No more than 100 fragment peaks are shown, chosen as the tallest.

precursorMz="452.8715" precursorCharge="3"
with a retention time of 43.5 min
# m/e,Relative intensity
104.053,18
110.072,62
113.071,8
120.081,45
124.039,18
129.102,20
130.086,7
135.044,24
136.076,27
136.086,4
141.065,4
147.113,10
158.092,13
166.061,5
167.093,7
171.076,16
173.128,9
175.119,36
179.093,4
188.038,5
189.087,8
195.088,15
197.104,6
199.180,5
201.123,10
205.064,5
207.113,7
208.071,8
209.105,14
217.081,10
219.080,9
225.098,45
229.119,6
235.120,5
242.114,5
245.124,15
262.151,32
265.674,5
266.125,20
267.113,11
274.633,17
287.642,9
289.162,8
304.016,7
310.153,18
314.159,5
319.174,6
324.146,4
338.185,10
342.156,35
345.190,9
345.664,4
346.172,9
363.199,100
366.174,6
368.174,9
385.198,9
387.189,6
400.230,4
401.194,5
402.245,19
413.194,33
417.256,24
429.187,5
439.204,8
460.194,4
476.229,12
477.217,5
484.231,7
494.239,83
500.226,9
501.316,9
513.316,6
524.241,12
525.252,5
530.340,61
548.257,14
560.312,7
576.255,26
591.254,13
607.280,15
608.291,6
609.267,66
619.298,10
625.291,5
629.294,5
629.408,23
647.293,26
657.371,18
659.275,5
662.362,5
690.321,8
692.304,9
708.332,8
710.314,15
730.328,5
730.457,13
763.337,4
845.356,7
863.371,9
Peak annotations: 104.053 -> immonium M, 110.072 -> immonium H, 120.081 -> immonium F, 136.076 -> immonium Y, 158.092 -> y1-NH3, 167.093 -> GH-CO internal, 171.076 -> TS-H2O internal, 175.119 -> y1, 189.087 -> TS internal, 195.088 -> GH internal, 209.105 -> HA internal, 217.081 -> TD internal, 245.124 -> y2-NH3, 262.151 -> y2, 266.125 -> GHA internal, 314.159 -> a3, 324.146 -> b6++, 342.156 -> b3, 345.190 -> y3-H2O, 346.172 -> y3-NH3, 363.199 -> y3, 385.198 -> a4, 413.194 -> b4, 429.187 -> GHAY internal, 476.229 -> y4-H2O, 477.217 -> y4-NH3, 494.239 -> y4, 576.255 -> b5, 591.254 -> y5-H2O, 609.267 -> y5, 619.298 -> a6, 647.293 -> b6, 692.304 -> y6-H2O, 710.314 -> y6, 730.328 -> b7-H2O, 763.337 -> y7-H2O, 845.356 -> b8-H2O, 863.371 -> b8
Sequence: FGHAYATDMTSR, probability 0.99
Molecular formula: C58H85N17O19S | Mass error: -0.1 ppm | Explained intensity: 56% | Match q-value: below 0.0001 | Neutral mass: 1355.593 Da

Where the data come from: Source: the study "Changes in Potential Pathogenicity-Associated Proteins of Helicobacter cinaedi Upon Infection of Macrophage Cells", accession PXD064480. This sample is of Helicobacter cinaedi CCUG 18818 = ATCC BAA-847 origin. Proteome of Helicobacter cinaedi strain BAA-847 was profiled under standard culture conditions and after 24 h infection of M1-type macrophages derived from donor blood, to find proteins linked to pathogenicity and foam cell formation. Sample conditions: strain: ATCC BAA-847. Proteins were proteolysed with trypsin. Spectra were acquired on Q Exactive HF.